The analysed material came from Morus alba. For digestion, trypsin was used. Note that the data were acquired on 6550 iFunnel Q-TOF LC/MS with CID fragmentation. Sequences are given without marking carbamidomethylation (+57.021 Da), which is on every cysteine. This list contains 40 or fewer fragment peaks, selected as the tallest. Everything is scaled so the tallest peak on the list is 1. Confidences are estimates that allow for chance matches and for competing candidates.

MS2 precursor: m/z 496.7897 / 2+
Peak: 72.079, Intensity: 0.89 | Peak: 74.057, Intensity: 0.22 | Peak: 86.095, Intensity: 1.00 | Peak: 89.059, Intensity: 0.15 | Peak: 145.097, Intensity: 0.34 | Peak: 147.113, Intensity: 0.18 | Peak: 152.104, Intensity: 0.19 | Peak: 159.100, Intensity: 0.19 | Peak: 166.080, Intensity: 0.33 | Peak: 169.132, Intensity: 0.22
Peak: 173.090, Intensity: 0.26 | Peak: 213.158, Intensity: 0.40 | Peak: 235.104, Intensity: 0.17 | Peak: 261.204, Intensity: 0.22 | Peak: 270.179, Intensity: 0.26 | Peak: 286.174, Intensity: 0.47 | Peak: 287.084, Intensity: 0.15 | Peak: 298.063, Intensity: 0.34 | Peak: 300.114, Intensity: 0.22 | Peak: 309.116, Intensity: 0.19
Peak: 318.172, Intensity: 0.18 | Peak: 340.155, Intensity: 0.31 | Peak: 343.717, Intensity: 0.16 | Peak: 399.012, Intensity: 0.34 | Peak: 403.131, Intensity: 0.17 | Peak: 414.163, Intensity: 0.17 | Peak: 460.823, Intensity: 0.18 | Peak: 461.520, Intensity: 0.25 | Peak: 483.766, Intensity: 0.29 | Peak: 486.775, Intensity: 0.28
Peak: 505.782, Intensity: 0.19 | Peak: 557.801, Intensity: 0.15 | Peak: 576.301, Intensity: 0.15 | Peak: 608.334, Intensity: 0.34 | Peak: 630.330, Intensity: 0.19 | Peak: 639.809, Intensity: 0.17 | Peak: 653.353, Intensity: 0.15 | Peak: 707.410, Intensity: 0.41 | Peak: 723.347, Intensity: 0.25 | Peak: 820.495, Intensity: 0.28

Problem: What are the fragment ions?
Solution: 147.11 -> y1+ +K | 608.33 -> y5+ | 707.41 -> y6+ +V | 820.50 -> y7+ +I | 173.09 -> b2+ +TA | 286.17 -> b3+ +I | 145.10 -> a2+ | 72.08 -> immonium V | 86.10 -> immonium L/I

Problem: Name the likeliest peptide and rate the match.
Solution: TAIVFVNTK
Posterior probability: 90%
Close rivals: none close

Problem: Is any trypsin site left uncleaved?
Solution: Missed cleavages: none.

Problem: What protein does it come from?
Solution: DEAD-box ATP-dependent RNA helicase 21 (L484_008985, W9QT89, Morus notabilis), residues 578 to 586.